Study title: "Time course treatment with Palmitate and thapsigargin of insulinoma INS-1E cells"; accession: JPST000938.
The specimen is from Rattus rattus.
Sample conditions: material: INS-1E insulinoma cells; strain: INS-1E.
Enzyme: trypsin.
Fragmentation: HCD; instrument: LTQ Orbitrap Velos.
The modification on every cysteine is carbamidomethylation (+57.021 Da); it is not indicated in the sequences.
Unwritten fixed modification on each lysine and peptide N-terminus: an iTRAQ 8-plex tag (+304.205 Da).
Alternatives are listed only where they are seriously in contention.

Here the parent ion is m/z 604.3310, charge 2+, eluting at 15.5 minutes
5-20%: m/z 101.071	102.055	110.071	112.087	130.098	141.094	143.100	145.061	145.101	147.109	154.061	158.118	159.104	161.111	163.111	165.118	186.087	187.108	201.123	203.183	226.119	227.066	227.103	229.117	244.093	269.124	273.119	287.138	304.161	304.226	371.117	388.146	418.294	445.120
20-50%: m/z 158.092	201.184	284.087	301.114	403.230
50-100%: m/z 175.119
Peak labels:
ion	m/z
Imm-Q	101.071
Imm-E	102.055
Imm-R-NH3	112.087
y1-NH3	158.092
y1	175.119
int. SGQ	273.119
y2-NH3	287.138
int. GQD	301.114
y2	304.161
int. SGQD	388.146
y3	403.230
b1	418.294
Candidates:
- LSGQDVER (very high, 99%)
PTMs: only the fixed ones | Molecular formula: C43[13C]7H86N15[15N]O18 | Calculated monoisotopic mass: 1206.6511 Da | Precursor error: -3.0 ppm | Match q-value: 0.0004